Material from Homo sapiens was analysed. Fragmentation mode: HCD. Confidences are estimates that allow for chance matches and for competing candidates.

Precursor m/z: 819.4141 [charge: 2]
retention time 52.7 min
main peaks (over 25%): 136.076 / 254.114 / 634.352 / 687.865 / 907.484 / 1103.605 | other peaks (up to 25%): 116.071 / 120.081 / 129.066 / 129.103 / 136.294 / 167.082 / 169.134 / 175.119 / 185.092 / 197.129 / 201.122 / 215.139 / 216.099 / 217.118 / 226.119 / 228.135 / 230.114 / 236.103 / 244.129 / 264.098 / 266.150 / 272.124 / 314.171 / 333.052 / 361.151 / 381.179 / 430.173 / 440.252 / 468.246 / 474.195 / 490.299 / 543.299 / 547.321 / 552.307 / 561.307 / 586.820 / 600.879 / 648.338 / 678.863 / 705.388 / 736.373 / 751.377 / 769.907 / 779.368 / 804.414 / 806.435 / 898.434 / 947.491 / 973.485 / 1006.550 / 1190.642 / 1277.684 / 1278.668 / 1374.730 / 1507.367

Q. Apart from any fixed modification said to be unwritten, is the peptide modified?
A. Yes. The peptide carries the following: carbamylation on the N-terminus.

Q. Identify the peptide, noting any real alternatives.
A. [+43.0058]-GYPSSPVTTASGTTLR - 99%

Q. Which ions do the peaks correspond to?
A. 136.08: immonium Y; 167.08: PS-H2O internal; 169.13: PV-CO internal; 175.12: y1; 185.09: PS internal; 197.13: PV internal; 201.12: VT internal; 215.14: TL internal; 216.10: ASG internal; 236.10: a2; 254.11: PSS-H2O internal; 264.10: b2; 272.12: PSS internal; 361.15: b3; 430.17: b4-H2O; 468.25: PSSPV internal; 490.30: y4; 543.30: y11-H2O 2+; 547.32: y5; 552.31: y11 2+; 586.82: y12-H2O 2+; 634.35: y6; 678.86: y14-H2O 2+; 687.87: y14 2+; 705.39: y7; 806.44: y8; 907.48: y9; 1006.55: y10; 1103.61: y11; 1190.64: y12; 1374.73: y14